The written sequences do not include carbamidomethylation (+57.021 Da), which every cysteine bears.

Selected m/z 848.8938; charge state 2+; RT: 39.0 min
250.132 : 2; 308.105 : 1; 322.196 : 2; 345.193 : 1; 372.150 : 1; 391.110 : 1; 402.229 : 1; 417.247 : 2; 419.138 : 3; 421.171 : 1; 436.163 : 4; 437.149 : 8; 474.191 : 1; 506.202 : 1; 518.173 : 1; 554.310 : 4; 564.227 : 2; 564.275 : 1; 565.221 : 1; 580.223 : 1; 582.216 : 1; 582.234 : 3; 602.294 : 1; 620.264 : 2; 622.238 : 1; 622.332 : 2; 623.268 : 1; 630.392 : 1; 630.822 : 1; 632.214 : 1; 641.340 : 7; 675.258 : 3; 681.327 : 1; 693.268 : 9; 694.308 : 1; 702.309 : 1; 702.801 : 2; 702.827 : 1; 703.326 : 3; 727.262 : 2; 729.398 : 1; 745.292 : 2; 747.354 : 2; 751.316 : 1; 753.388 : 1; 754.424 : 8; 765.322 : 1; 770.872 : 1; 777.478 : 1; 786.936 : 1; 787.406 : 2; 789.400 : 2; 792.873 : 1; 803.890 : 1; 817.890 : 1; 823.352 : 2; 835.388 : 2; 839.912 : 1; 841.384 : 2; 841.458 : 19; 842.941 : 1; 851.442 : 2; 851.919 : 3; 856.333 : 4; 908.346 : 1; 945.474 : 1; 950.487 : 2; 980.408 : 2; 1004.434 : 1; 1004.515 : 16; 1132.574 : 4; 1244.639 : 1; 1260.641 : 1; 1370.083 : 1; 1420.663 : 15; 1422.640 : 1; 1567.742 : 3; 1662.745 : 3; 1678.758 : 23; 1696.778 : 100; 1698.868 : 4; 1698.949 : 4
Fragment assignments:
m/z 417.247: y3
m/z 419.138: b3-H2O
m/z 436.163: internal FCQ
m/z 437.149: b3
m/z 554.310: y4
m/z 564.227: internal FCQQ
m/z 580.223: internal CQQY
m/z 630.822: y10²⁺
m/z 641.340: y5
m/z 675.258: b5-H2O
m/z 693.268: b5
m/z 754.424: y6
m/z 841.458: y7
m/z 856.333: b6
m/z 1004.515: y8
m/z 1132.574: y9
m/z 1260.641: y10
m/z 1420.663: y11
m/z 1567.742: y12
m/z 1696.778: prec
Proposed sequence: EFCQQYSLSHELR 99%
Modified residues: only the fixed ones; Theoretical neutral mass: 1695.7675 Da; Explained intensity: 64%; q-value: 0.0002; Order not shown by the fragments: E11-R13

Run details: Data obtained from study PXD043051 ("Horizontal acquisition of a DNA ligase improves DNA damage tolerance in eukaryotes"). In terms of species, the sample is from Adineta vaga. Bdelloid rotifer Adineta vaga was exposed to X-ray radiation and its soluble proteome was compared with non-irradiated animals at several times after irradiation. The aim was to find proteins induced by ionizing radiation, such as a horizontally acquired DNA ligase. Proteins were cut into peptides with trypsin. MS/MS acquired on timsTOF Pro.